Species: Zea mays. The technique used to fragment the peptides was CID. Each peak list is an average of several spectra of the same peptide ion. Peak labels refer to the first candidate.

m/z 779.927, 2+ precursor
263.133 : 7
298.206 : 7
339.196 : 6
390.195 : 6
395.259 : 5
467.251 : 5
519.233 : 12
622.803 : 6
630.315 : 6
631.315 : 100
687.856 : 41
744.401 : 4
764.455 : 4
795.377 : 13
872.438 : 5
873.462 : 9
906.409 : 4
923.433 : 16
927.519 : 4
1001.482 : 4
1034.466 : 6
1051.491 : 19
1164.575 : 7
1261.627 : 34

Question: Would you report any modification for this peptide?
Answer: Modifications to report: none.

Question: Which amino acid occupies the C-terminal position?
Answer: Lysine, written K.

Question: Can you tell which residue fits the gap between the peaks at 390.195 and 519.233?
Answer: Between the peaks lies a gap of 129.038, matching glutamate (E), for which the residue mass is 129.043.

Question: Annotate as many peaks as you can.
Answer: 631.32 (y10^2+); 687.86 (y11^2+); 1261.63 (y10); 1051.49 (y8); 923.43 (y7); 795.38 (y6); 519.23 (y4); 298.21 (b3); 1164.58 (y9); 1034.47 (y8-NH3); 622.80 (y10-NH3^2+); 630.32 (int. PIQQY); 339.20 (int. PIQ); 390.20 (y3); 395.26 (b4); 467.25 (int. PIQQ); 906.41 (y7-NH3); 764.46 (b7); 927.52 (b8)

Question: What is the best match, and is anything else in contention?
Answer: LALPIQQYIEENK
Conf.: 99%
Competing matches: none